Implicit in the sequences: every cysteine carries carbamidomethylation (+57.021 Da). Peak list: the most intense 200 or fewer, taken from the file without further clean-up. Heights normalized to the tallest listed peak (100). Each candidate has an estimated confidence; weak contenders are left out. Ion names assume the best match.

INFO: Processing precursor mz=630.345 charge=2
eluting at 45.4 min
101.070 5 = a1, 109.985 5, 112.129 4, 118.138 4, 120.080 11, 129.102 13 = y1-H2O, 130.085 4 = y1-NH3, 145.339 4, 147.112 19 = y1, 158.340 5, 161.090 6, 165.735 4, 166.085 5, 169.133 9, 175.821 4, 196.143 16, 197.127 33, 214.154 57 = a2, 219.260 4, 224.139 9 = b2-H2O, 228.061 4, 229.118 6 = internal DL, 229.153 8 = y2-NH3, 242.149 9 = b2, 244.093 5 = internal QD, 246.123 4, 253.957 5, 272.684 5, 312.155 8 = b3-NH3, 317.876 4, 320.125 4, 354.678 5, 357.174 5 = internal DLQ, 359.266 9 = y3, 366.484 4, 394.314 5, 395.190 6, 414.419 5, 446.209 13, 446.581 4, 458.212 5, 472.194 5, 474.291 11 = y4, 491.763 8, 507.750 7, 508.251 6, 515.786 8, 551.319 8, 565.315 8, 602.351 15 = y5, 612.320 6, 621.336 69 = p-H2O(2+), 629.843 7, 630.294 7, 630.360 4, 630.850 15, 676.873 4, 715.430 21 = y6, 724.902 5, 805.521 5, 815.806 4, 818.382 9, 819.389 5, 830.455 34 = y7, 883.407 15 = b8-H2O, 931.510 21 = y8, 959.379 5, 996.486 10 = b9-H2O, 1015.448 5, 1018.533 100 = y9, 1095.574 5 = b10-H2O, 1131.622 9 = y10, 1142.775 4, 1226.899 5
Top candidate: QISTDLQDLVK - 0.99
Modified residues: none; Chemical formula: C54H94N14O20; Bonds covered: 9 of 10; Taxon: Homo sapiens; Precursor neutral mass: 1258.675 Da

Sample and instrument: Sampled organism(s): Homo sapiens. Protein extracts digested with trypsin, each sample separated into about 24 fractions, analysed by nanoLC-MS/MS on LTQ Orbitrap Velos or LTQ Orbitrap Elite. Frag. method: HCD.